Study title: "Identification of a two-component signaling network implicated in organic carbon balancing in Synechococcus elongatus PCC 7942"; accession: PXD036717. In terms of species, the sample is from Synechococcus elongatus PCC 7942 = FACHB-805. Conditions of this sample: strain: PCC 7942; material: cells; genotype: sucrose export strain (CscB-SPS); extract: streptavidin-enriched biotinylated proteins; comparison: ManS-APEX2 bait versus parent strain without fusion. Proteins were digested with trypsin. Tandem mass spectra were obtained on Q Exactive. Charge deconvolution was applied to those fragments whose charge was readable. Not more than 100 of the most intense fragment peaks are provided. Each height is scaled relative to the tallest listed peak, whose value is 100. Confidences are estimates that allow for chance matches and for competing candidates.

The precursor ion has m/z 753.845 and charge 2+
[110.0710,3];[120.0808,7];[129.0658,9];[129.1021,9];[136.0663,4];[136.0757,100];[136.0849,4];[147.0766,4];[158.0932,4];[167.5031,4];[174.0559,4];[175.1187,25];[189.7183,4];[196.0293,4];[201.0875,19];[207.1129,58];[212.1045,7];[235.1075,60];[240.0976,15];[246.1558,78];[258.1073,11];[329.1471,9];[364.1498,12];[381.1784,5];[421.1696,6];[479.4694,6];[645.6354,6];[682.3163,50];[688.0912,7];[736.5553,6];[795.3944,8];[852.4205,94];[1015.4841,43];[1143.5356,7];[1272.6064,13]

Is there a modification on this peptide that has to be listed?
No reportable modification.

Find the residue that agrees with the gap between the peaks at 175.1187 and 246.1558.
gap=71.0371; residue=alanine (A); residue mass=71.0371

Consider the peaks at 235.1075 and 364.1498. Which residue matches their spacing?
Observed difference: 129.0423. Matching residue: glutamate (E). Residue mass: 129.0426.

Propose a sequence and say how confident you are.
1. YAEQYGLSAYDAR (99%)

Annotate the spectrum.
136.0757: Y immonium; 852.4205: y8; 246.1558: y2; 235.1075: b2; 207.1129: a2; 682.3163: y6; 1015.4841: y9; 175.1187: y1; 201.0875: int. AE; 240.0976: int. EQ-H2O; 364.1498: b3; 258.1073: int. EQ; 329.1471: int. AEQ; 795.3944: y7; 1143.5356: y10; 421.1696: int. EQY; 158.0932: y1-NH3

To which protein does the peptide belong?
Aspartyl/glutamyl-tRNA(Asn/Gln) amidotransferase subunit B (gatB, Q31S19), residues 323 to 335 (other genes whose proteins hold it: 1).

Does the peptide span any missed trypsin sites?
Missed sites: 0.

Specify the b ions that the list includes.
b2 and b3.

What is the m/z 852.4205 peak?
The ion observed at m/z 852.4205 is y8. It represents the last 8 residues (GLSAYDAR), charge 1+.